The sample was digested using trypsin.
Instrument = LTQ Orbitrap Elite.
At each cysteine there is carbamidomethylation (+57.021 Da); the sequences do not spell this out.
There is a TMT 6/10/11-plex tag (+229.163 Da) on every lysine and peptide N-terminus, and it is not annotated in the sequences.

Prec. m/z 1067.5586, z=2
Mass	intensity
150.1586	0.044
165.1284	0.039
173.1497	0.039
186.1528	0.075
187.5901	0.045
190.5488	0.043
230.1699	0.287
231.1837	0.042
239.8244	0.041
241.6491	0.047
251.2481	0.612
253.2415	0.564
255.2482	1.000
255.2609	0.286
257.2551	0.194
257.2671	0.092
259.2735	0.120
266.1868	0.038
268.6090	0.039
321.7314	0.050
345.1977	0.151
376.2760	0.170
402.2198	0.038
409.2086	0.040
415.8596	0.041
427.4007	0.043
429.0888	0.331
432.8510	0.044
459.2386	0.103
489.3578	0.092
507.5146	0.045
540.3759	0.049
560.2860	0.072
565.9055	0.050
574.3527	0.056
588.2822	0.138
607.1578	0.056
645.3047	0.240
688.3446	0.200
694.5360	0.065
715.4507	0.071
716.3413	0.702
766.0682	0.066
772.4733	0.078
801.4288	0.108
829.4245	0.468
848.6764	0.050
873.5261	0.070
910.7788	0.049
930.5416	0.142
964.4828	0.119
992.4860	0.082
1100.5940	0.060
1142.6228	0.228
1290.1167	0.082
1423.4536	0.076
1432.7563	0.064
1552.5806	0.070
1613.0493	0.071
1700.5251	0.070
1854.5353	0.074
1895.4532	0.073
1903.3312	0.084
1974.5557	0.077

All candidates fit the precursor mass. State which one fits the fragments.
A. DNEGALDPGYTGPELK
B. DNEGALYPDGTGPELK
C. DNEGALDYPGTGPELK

The answer is B. Counting the matched b and y ions gives 11 for A, 14 for B and 12 for C.

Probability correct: 0.99
Assignments: 230.1699: whole tag | 345.1977: b1 | 376.2760: y1 | 459.2386: b2 | 489.3578: y2 | 560.2860: a3 | 588.2822: b3 | 645.3047: b4 | 688.3446: a5 | 715.4507: y4 | 716.3413: b5 | 772.4733: y5 | 801.4288: a6 | 829.4245: b6 | 873.5261: y6 | 930.5416: y7 | 992.4860: b7 | 1142.6228: y9